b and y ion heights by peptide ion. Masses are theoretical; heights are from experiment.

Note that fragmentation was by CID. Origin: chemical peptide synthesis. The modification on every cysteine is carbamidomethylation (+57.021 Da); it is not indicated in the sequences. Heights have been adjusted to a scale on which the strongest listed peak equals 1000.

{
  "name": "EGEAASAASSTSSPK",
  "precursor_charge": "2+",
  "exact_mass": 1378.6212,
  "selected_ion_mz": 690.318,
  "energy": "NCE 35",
  "mass_to_charge": [244.166, 316.114, 331.198, 347.174, 387.151, 418.211, 418.230, 458.188, 497.246, 519.277, 532.765, 545.220, 597.286, 606.309, 616.257, 625.797, 693.341, 764.378, 774.326, 835.416, 861.358, 922.448, 962.406, 993.485, 1049.438, 1064.522, 1136.470, 1193.564, 1233.523, 1250.586],
  "RelativeIntensity": [244, 39, 917, 1, 43, 105, 105, 152, 10, 152, 13, 80, 20, 252, 166, 47, 8, 725, 78, 476, 40, 1000, 36, 321, 529, 176, 292, 6, 7, 4],
  "assignment": ["y2", "b3", "y3", "y7++", "b4", "y9++", "y4", "b5", "y11++", "y5", "y12++", "b6", "y13++", "y6", "b7", "y14++", "y7", "y8", "b9", "y9", "b10", "y10", "b11", "y11", "b12", "y12", "b13", "y13", "b14", "y14"]
}

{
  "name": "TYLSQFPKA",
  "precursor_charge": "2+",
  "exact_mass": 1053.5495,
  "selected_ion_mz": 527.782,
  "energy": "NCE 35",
  "mass_to_charge": [218.150, 265.118, 315.203, 339.184, 378.202, 395.727, 462.271, 465.234, 477.258, 483.258, 590.330, 593.293, 677.362, 740.361, 790.446, 837.414, 953.509, 965.509],
  "RelativeIntensity": [30, 469, 122, 3, 141, 46, 133, 35, 31, 78, 55, 47, 416, 84, 1000, 33, 7, 5],
  "assignment": ["y2", "b2", "y3", "y6++", "b3", "y7++", "y4", "b4", "y8++", "b8++", "y5", "b5", "y6", "b6", "y7", "b7", "y8", "b8"]
}

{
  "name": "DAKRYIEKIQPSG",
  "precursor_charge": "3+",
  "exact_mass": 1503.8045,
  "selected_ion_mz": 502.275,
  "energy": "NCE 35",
  "mass_to_charge": [158.087, 163.071, 187.071, 236.137, 260.124, 315.166, 315.184, 317.669, 374.211, 388.183, 436.248, 502.780, 559.322, 595.830, 623.351, 629.362, 634.331, 659.878, 671.878, 695.396, 715.394, 747.415, 758.404, 871.488, 876.457, 1004.552, 1034.552, 1117.636, 1245.695],
  "RelativeIntensity": [3, 23, 40, 8, 330, 8, 8, 20, 57, 26, 35, 2, 164, 66, 1000, 64, 19, 375, 93, 49, 63, 38, 84, 10, 51, 13, 3, 2, 1],
  "assignment": ["b3++", "y2", "b2", "b4++", "y3", "b3", "y6++", "b5++", "b6++", "y4", "y8++", "b8++", "b9++", "y10++", "b10++", "y6", "b5", "y11++", "b11++", "y12++", "b12++", "b6", "y7", "y8", "b7", "b8", "y9", "b9", "b10"]
}

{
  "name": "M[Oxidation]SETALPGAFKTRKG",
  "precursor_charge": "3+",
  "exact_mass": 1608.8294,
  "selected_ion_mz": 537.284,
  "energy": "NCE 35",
  "mass_to_charge": [204.134, 231.145, 235.075, 295.193, 360.235, 364.117, 368.727, 404.245, 432.756, 461.283, 465.165, 481.283, 537.825, 573.343, 575.284, 589.378, 623.867, 625.808, 649.286, 688.388, 703.858, 731.904, 746.339, 767.906, 803.360, 807.484, 864.505, 874.398, 961.558, 1021.466, 1074.642],
  "RelativeIntensity": [5, 7, 174, 9, 13, 148, 27, 11, 55, 53, 62, 577, 3, 387, 20, 30, 825, 36, 17, 1000, 54, 403, 4, 32, 6, 7, 17, 16, 39, 3, 1],
  "assignment": ["y2", "y4++", "b2", "y5++", "y3", "b3", "y6++", "y7++", "y8++", "y4", "b4", "y9++", "y10++", "y11++", "b11++", "y5", "y12++", "b12++", "b6", "y13++", "b13++", "y14++", "b7", "b14++", "b8", "y7", "y8", "b9", "y9", "b10", "y10"]
}

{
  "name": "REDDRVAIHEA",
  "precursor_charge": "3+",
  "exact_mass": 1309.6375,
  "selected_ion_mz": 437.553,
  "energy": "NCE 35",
  "mass_to_charge": [201.093, 219.098, 235.124, 286.151, 320.177, 336.657, 356.156, 386.191, 398.227, 401.178, 421.709, 455.741, 469.241, 478.251, 513.254, 516.205, 540.278, 546.781, 577.775, 611.302, 639.346, 955.496],
  "RelativeIntensity": [146, 32, 3, 7, 4, 26, 57, 12, 212, 622, 36, 1000, 9, 78, 8, 58, 11, 448, 18, 21, 15, 2],
  "assignment": ["b3++", "y2", "y4++", "b2", "y6++", "b5++", "y3", "b6++", "y7++", "b3", "b7++", "y8++", "y4", "b8++", "y9++", "b4", "y5", "b9++", "y10++", "b10++", "y6", "b8"]
}

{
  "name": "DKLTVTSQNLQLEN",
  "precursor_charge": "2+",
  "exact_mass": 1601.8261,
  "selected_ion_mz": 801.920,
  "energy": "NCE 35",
  "mass_to_charge": [244.129, 262.103, 357.213, 373.208, 375.187, 437.237, 458.261, 494.259, 503.246, 557.329, 614.830, 616.330, 658.377, 671.372, 730.373, 735.894, 744.407, 745.409, 858.432, 873.468, 945.464, 987.511, 1046.511, 1100.595, 1145.580, 1228.653, 1246.627, 1341.737, 1359.711, 1470.780],
  "RelativeIntensity": [98, 63, 80, 9, 172, 1, 123, 6, 215, 707, 65, 89, 353, 148, 166, 389, 22, 153, 140, 252, 382, 156, 1000, 545, 196, 721, 115, 527, 87, 44],
  "assignment": ["b2", "y2", "b3", "b7++", "y3", "b8++", "b4", "b9++", "y4", "b5", "b11++", "y5", "b6", "b12++", "y6", "b13++", "y13++", "b7", "y7", "b8", "y8", "b9", "y9", "b10", "y10", "b11", "y11", "b12", "y12", "b13"]
}

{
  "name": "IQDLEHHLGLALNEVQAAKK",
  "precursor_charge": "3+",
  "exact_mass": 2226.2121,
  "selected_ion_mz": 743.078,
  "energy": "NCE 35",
  "mass_to_charge": [242.150, 273.174, 275.208, 346.245, 357.177, 387.229, 417.282, 437.214, 444.251, 470.261, 493.756, 500.793, 522.267, 536.311, 545.341, 578.809, 592.854, 599.304, 614.328, 621.364, 644.409, 670.870, 677.906, 727.891, 736.362, 746.436, 773.452, 792.412, 814.965, 841.947, 873.421, 879.487, 887.495, 905.976, 936.029, 977.013, 986.505, 993.542, 1000.579, 1041.061, 1043.527, 1071.616, 1156.611, 1184.700, 1227.648, 1241.721, 1340.732, 1354.805, 1454.775, 1491.864, 1682.886],
  "RelativeIntensity": [57, 8, 20, 16, 79, 3, 38, 13, 31, 26, 37, 24, 96, 26, 42, 185, 28, 37, 248, 73, 160, 233, 89, 74, 27, 10, 90, 169, 219, 55, 50, 171, 265, 59, 111, 209, 71, 1000, 142, 132, 21, 91, 31, 22, 33, 64, 18, 15, 5, 11, 2],
  "assignment": ["b2", "y5++", "y2", "y3", "b3", "y7++", "y4", "b7++", "y8++", "b4", "b8++", "y9++", "b9++", "y10++", "y5", "b10++", "y11++", "b5", "b11++", "y12++", "y6", "b12++", "y13++", "b13++", "b6", "y14++", "y7", "b14++", "y15++", "b15++", "b7", "y16++", "y8", "b16++", "y17++", "b18++", "b8", "y18++", "y9", "b19++", "b9", "y10", "b10", "y11", "b11", "y12", "b12", "y13", "b13", "y14", "b15"]
}

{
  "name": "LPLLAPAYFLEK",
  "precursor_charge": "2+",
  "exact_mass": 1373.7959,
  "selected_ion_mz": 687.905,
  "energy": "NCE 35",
  "mass_to_charge": [211.144, 276.155, 324.228, 389.239, 434.234, 437.312, 469.753, 508.349, 526.295, 536.308, 605.402, 631.363, 676.439, 699.371, 770.408, 839.503, 867.461, 938.498, 986.571, 1051.582, 1099.655, 1164.666, 1228.698, 1261.719],
  "RelativeIntensity": [40, 12, 187, 19, 9, 111, 39, 248, 3, 31, 22, 404, 20, 11, 17, 14, 1000, 581, 22, 215, 27, 167, 24, 13],
  "assignment": ["b2", "y2", "b3", "y3", "y7++", "b4", "y8++", "b5", "y9++", "y4", "b6", "y11++", "b7", "y5", "y6", "b8", "y7", "y8", "b9", "y9", "b10", "y10", "b11", "y11"]
}

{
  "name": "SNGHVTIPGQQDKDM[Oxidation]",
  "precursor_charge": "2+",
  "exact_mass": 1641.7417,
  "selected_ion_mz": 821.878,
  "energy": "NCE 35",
  "mass_to_charge": [281.080, 355.185, 396.163, 403.711, 409.175, 419.174, 432.222, 495.231, 496.251, 524.202, 524.242, 560.281, 596.279, 624.300, 652.261, 709.363, 721.341, 739.355, 778.362, 780.319, 806.416, 837.341, 863.437, 934.393, 991.496, 1047.478, 1119.554, 1148.525, 1234.581, 1247.594, 1362.676, 1441.674, 1477.703],
  "RelativeIntensity": [6, 23, 50, 1, 26, 3, 9, 157, 23, 35, 35, 17, 85, 10, 22, 476, 55, 194, 37, 82, 21, 18, 6, 1000, 21, 100, 23, 192, 26, 57, 10, 1, 8],
  "assignment": ["y2", "b7++", "b4", "b8++", "y3", "y7++", "b9++", "b5", "b10++", "y4", "y9++", "b11++", "b6", "y11++", "y5", "b7", "y13++", "b14++", "y14++", "y6", "b8", "y7", "b9", "y8", "b10", "y9", "b11", "y10", "b12", "y11", "b13", "y13", "b14"]
}

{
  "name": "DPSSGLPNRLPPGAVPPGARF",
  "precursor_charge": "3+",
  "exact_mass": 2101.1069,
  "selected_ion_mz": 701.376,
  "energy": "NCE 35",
  "mass_to_charge": [213.087, 274.153, 300.119, 322.679, 372.214, 387.151, 393.224, 436.243, 444.173, 450.246, 462.730, 484.769, 519.272, 533.296, 547.299, 557.257, 567.799, 589.838, 616.325, 644.352, 654.309, 667.888, 680.354, 724.910, 729.889, 743.420, 768.352, 773.436, 778.415, 814.457, 829.978, 855.452, 858.489, 871.478, 902.005, 924.453, 945.521, 968.531, 994.047, 1037.537, 1065.584, 1134.590, 1178.668, 1288.664, 1359.702, 1458.770],
  "RelativeIntensity": [4, 15, 12, 185, 10, 10, 1, 3, 22, 13, 32, 12, 118, 617, 70, 317, 139, 24, 26, 726, 6, 15, 265, 19, 879, 54, 4, 1000, 37, 15, 86, 2, 247, 27, 203, 29, 85, 179, 3, 381, 74, 4, 3, 2, 10, 51],
  "assignment": ["b2", "y5++", "b3", "y6++", "y7++", "b4", "y3", "y9++", "b5", "y4", "b9++", "y10++", "b10++", "y11++", "y5", "b6", "b11++", "y12++", "b12++", "y6", "b7", "y13++", "b14++", "y14++", "b15++", "y7", "b8", "y15++", "b16++", "y8", "y16++", "b18++", "y17++", "y9", "y18++", "b9", "y19++", "y10", "y20++", "b10", "y11", "b11", "y12", "b13", "b14", "b15"]
}